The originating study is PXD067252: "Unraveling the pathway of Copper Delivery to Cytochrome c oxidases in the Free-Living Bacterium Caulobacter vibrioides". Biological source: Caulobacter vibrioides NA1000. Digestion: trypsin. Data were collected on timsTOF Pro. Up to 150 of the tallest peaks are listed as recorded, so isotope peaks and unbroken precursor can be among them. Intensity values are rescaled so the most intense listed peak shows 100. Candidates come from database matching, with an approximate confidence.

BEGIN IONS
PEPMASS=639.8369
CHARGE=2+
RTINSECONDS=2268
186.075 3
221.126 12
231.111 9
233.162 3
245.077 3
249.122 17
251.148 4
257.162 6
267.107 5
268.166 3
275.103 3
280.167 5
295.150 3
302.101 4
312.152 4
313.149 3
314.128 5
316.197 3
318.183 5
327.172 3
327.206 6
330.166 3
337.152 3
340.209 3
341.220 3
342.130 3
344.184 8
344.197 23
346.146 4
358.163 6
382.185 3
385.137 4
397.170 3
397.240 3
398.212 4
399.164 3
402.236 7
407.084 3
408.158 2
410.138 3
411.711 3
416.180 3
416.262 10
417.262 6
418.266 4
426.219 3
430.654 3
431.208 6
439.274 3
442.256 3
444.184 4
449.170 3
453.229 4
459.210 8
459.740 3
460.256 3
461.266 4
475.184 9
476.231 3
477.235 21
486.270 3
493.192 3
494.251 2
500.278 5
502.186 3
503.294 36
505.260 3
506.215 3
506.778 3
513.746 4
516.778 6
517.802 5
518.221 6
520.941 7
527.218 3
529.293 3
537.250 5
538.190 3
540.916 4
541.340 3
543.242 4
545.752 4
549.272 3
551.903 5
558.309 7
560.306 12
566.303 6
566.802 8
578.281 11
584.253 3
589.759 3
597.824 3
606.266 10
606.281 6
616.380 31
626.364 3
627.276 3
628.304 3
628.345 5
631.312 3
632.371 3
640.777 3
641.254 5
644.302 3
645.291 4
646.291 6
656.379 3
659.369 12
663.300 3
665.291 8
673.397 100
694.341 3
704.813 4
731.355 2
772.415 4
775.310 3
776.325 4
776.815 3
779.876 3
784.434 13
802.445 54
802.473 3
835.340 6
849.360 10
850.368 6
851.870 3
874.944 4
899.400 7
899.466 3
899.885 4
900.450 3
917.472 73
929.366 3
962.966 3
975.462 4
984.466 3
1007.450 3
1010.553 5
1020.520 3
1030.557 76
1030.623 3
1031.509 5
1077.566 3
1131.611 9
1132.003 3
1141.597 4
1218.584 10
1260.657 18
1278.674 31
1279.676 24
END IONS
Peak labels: [(221.126, "a(2)"), (231.111, "b(2)-H2O"), (245.077, "DE internal"), (249.122, "b(2)"), (257.162, "y(2)-NH3"), (302.101, "DEG internal"), (330.166, "TLD internal"), (344.197, "b(3)-H2O"), (358.163, "LDE internal"), (416.262, "y(4)"), (417.262, "y(4)+i"), (459.210, "TLDE internal"), (477.235, "b(4)"), (486.270, "y(5)-NH3"), (503.294, "y(5)"), (506.778, "y(10)-H2O^2"), (566.303, "y(11)^2"), (566.802, "y(11)^2+i"), (578.281, "a(5)"), (606.281, "b(5)"), (616.380, "y(6)"), (645.291, "b(6)-H2O"), (656.379, "y(7)-NH3"), (663.300, "b(6)"), (673.397, "y(7)"), (784.434, "y(8)-H2O"), (802.445, "y(8)"), (899.466, "y(9)-H2O"), (900.450, "y(9)-NH3"), (917.472, "y(9)"), (1030.557, "y(10)"), (1131.611, "y(11)"), (1278.674, "parent"), (1279.676, "parent+i")]
Putative peptide: FTLDEGLSAAVR
Est. probability: 0.99
PTMs: none
Calculated monoisotopic mass: 1277.6616 Da
Error: -1.8 ppm
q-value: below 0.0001
Measured neutral mass: 1277.659 Da